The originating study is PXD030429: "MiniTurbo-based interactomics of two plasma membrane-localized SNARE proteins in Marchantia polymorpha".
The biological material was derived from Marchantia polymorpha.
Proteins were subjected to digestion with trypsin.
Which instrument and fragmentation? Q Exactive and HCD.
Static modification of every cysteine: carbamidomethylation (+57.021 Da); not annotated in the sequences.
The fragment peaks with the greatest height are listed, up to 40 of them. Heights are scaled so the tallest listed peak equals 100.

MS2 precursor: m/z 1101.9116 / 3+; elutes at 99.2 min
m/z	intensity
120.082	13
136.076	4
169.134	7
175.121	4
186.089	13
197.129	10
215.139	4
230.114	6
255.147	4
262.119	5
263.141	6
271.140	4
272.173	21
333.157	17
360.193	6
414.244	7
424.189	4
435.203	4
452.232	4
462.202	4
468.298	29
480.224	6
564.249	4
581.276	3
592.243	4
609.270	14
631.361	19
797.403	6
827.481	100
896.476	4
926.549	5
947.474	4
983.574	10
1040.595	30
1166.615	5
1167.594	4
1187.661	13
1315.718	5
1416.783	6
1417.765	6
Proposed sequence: ANFFEPAGLETLDVGNVLTQFGGVPVYPVPR
Match probability: 99%
Modified residues: none | Molecular formula: C154H231N37O44 | Mass error: +4.7 ppm | Bond coverage: 16 of 30 | Precursor neutral mass: 3302.713 Da | Order not fixed by the main ion series: A1-N2, P6-L9, E10-L18, P25-V26, P28-V29
Peak annotations: 175.12 is y1 | 272.17 is y2 | 468.30 is y4 | 631.36 is y5 | 827.48 is y7 | 414.24 is y7²⁺ | 926.55 is y8 | 983.57 is y9 | 1040.60 is y10 | 1187.66 is y11 | 1315.72 is y12 | 1416.78 is y13 | 186.09 is b2 | 333.16 is b3 | 480.22 is b4 | 609.27 is b5 | 947.47 is b9 | 255.15 is y2-NH3 | 592.24 is b5-NH3 | 452.23 is a4 | 581.28 is a5 | 169.13 is int VP-CO | 197.13 is int VP | 215.14 is int TL | 230.11 is int TQ | 262.12 is int NF | 263.14 is int VY | 271.14 is int VGN | 360.19 is int PVY | 424.19 is int FFE | 120.08 is imm F | 136.08 is imm Y